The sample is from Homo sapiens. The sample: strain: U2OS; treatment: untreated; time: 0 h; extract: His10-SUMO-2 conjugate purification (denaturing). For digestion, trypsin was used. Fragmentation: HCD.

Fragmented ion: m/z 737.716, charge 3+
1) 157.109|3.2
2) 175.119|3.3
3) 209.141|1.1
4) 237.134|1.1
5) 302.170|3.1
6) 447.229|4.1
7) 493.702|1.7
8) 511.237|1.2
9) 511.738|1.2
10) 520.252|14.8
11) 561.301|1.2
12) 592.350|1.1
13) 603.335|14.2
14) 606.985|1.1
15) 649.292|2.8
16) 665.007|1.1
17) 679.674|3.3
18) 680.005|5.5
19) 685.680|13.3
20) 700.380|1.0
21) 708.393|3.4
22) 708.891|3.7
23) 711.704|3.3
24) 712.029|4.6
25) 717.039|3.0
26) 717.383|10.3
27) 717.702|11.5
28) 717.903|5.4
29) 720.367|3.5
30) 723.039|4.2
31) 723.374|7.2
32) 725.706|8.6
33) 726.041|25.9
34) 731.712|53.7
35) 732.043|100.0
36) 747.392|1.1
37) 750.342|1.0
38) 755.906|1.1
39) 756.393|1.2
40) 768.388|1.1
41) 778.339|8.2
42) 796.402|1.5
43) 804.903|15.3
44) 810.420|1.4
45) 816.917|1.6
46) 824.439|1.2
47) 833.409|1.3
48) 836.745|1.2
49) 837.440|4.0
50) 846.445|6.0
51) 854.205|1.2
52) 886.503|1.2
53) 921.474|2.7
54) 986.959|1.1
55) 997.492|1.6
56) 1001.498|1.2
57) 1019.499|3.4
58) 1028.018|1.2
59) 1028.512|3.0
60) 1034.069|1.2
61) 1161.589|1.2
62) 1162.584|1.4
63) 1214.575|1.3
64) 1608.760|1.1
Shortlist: {"RFTDEESRVFLLDRGNTR": 0.99}
Modifications: none; Chemical formula: C94H151N31O31; Monoisotopic mass: 2210.1192 Da; Protein: Bcl-2-associated transcription factor 1 (BCLAF1, Q9NYF8); Taxon: Homo sapiens; Precursor neutral mass: 2210.126 Da; Residues the ladder does not order: F2-D4, S7-R8, V9-L12, G15-T17
Fragment ions: 175.119 [y1 +R], 447.229 [y4 +GNT], 603.335 [y5 +R], 302.170 [y5^2+], 846.445 [y14^2+], 1028.018 [y17^2+ +FTD], 685.680 [y17^3+], 520.252 [b4], 649.292 [b5 +E], 778.339 [b6 +E], 511.237 [b8^2+ +SR], 747.392 [b12^2+], 804.903 [b13^2+ +D], 157.109 [y1-18], 708.393 [y12-18^2+], 708.891 [y12-17^2+], 837.440 [y14-18^2+], 1019.499 [y17-17^2+], 796.402 [b13-17^2+], 750.342 [a6], 731.712 [precursor-18^3+], 732.043 [precursor-17^3+], 511.738 [b8^2+ iso1]